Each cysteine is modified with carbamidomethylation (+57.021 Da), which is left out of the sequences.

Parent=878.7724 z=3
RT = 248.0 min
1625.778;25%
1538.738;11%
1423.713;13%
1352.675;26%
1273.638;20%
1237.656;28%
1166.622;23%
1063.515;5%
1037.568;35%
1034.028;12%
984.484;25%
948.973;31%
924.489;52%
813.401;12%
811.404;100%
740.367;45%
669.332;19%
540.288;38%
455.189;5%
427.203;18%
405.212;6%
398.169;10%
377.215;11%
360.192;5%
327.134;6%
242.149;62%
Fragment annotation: y3 at 427.203, y4 at 540.288, y5 at 669.332, y6 at 740.367, y7 at 811.404, y8 at 924.489, y9 at 1037.568, y10 at 1166.622, y11 at 1237.656, y12 at 1352.675, y13 at 1423.713, y14 at 1538.738, y15 at 1625.778, y15 2+ at 813.401, y18 2+ at 948.973, y19 2+ at 984.484, y20 2+ at 1034.028, b3 at 242.149, b4 at 405.212, a4 at 377.215, int(YY) at 327.134, int(AYY) at 398.169
Top hit: GIAYYVAGTLSDADAELIAAELHDR
Certainty: 0.99
Precursor mass error: -0.7 ppm | Share of listed intensity explained: 94% | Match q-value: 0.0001 | Protein match: Phosphoribosylformylglycinamidine synthase (purL, Q88P16) | Protein's organism: Pseudomonas putida | Precursor neutral mass: 2633.295 Da | Order not shown by the fragments: G1-A3, G8-L10, H23-R25

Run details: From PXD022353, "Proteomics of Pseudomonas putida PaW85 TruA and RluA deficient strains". Sample origin: Pseudomonas putida KT2440. Proteolytic enzyme: trypsin. Spectra were acquired on LTQ Orbitrap XL.